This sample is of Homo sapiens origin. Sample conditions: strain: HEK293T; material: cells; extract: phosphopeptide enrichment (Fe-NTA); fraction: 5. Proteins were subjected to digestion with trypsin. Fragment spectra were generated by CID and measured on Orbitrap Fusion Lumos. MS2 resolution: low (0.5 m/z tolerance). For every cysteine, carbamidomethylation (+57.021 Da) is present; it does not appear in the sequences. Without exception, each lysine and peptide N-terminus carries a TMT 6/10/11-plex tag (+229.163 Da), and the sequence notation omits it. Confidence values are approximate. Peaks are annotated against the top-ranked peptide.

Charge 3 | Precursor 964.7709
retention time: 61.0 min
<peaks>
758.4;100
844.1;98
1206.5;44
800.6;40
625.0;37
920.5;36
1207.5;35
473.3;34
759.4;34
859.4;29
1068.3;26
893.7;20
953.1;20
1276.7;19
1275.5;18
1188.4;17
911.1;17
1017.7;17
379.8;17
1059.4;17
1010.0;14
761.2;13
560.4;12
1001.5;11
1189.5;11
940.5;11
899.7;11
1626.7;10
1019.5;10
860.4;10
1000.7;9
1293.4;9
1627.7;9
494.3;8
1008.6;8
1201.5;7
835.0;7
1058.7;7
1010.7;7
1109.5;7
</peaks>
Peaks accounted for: 473.3 = y2 | 560.4 = y3 | 758.4 = y5 | 379.8 = y5^2 | 625.0 = y9^2 | 800.6 = y12^2 | 844.1 = y13^2 | 494.3 = b2 | 1206.5 = b8 | 1293.4 = b9 | 1068.3 = b16^2 | 835.0 = y13-H2O^2 | 1188.4 = b8-H2O | 1275.5 = b9-H2O | 1626.7 = b12-H2O | 859.4 = b5 or y6 | 1017.7 = y16^2 or b15^2 | 1059.4 = b16-H2O^2 or b16-NH3^2 | 759.4 = y5 M+1 | 1189.5 = b8-H2O M+1 | 1207.5 = b8 M+1 | 1627.7 = b12-H2O M+1
Best hit: YTPTS[Phospho]PSYSPSS[Phospho]PEYTPTSPK (about even, 40%); or YTPTS[Phospho]PSYSPS[Phospho]SPEYTPTSPK (less likely, 10%); or YTPT[Phospho]SPSYSPSS[Phospho]PEYTPTSPK (less likely, 5%)
Same sequence; the site is what is uncertain.